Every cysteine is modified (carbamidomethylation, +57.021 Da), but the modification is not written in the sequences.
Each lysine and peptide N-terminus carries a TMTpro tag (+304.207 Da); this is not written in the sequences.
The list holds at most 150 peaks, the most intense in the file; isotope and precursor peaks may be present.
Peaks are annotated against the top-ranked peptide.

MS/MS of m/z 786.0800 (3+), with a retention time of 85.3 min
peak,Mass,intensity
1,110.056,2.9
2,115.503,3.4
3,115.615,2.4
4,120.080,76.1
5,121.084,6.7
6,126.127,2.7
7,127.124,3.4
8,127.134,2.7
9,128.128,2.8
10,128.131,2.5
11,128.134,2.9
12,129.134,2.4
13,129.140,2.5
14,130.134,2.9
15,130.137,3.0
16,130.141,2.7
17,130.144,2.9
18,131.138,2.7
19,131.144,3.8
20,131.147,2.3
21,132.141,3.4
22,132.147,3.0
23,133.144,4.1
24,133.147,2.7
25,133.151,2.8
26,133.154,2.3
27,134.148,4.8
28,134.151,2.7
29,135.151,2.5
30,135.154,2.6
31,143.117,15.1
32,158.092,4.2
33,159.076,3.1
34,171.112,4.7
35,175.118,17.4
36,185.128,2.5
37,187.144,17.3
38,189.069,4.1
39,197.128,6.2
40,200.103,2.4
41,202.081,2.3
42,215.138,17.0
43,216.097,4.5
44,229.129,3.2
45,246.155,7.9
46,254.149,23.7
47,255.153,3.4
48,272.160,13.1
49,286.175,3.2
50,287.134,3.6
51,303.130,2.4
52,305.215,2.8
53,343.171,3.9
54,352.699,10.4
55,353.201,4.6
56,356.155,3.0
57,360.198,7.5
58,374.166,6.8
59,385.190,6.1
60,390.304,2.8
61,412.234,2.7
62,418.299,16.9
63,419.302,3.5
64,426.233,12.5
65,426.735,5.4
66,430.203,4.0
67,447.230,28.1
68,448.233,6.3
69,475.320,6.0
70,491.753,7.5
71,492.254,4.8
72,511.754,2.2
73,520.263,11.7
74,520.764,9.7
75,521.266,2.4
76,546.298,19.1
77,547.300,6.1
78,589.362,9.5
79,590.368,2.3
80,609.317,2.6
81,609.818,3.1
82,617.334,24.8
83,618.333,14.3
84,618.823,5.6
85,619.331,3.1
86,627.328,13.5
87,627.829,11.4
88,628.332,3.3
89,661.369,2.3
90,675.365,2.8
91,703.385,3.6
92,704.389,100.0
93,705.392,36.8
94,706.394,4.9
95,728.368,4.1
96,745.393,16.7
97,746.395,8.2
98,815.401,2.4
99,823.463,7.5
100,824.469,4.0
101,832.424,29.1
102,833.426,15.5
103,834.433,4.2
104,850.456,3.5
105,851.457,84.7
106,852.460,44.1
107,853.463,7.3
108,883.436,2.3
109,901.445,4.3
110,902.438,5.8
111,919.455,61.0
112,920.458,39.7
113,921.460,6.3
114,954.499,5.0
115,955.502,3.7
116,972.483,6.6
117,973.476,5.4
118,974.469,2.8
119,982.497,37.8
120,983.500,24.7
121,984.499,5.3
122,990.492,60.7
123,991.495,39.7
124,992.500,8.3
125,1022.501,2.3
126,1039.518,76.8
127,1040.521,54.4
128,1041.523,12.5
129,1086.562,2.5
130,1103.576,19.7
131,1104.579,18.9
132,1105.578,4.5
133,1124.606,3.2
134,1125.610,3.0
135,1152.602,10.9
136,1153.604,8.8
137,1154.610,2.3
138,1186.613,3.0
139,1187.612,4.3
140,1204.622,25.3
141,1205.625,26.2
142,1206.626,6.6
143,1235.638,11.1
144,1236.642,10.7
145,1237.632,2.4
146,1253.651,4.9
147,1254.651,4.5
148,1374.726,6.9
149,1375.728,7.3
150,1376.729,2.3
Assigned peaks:
mz,ion
175.118,y1 +R
246.155,y2 +A
360.198,y3 +N
447.230,y4 +S
546.298,y5 +V
617.334,y6 +A
745.393,y7 +Q
832.424,y8 +S
919.455,y9 +S
990.492,y10 +A
1103.576,y11 +L
1204.622,y12 +T
1374.726,y14 +GI
418.299,b1 +L
475.320,b2 +G
589.362,b3 +N
704.389,b4 +D
851.457,b5 +F
982.497,b6 +M
1039.518,b7 +G
1152.602,b8 +I
1253.651,b9 +T
158.092,y1-NH3
229.129,y2-NH3
343.171,y3-NH3
430.203,y4-NH3
728.368,y7-NH3
815.401,y8-NH3
901.445,y9-H2O
902.438,y9-NH3
972.483,y10-H2O
1186.613,y12-H2O
1235.638,b9-H2O
390.304,a1
823.463,a5
954.499,a6
1124.606,a8
143.117,internal-GI-CO
159.076,internal-AS
171.112,internal-GI
185.128,internal-LA
187.144,internal-IT-CO
189.069,internal-MG
197.128,internal-IT-H2O
200.103,internal-QA
202.081,internal-SN
215.138,internal-IT
216.097,internal-SQ
254.149,internal-GIT-H2O
272.160,internal-GIT
286.175,internal-TLA
287.134,internal-SQA
303.130,internal-SSQ
374.166,internal-ASSQ
120.080,Imm-F
305.215,whole tag
126.127,reporter
127.124,reporter
127.134,reporter
128.128,reporter
128.131,reporter
128.134,reporter
129.134,reporter
129.140,reporter
130.134,reporter
130.137,reporter
130.141,reporter
130.144,reporter
131.138,reporter
131.144,reporter
131.147,reporter
132.141,reporter
132.147,reporter
133.144,reporter
133.147,reporter
133.151,reporter
133.154,reporter
134.148,reporter
134.151,reporter
135.151,reporter
135.154,reporter
121.084,Imm-F+i
255.153,internal-GIT-H2O+i
419.302,b1+i
448.233,y4+i
547.300,y5+i
590.368,b3+i
618.333,y6+i
619.331,y6+2i
705.392,b4+i
706.394,b4+2i
746.395,y7+i
824.469,a5+i
833.426,y8+i
834.433,y8+2i
852.460,b5+i
853.463,b5+2i
920.458,y9+i
921.460,y9+2i
955.502,a6+i
983.500,b6+i
984.499,b6+2i
991.495,y10+i
992.500,y10+2i
1040.521,b7+i
1041.523,b7+2i
1104.579,y11+i
1105.578,y11+2i
1125.610,a8+i
1153.604,b8+i
1154.610,b8+2i
1187.612,y12-H2O+i
1205.625,y12+i
1206.626,y12+2i
1236.642,b9-H2O+i
1254.651,b9+i
1375.728,y14+i
1376.729,y14+2i
Rank 1: LGNDFMGITLASSQAVSNAR, probability 0.99
Modifications: only the fixed ones
Elemental formula: C94[13C]7H167N27[15N]2O33S
Share of listed intensity explained: 90%
Bonds covered: 19 of 19
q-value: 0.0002
Protein: Glyoxalase domain-containing protein 4 (GLOD4, Q9HC38)
Species: Homo sapiens
Precursor neutral mass: 2355.218 Da
Order taken from the database: none

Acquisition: Organism of origin: Homo sapiens. Conditions of this sample: material: cells. Digestion: trypsin. Fragmentation by HCD.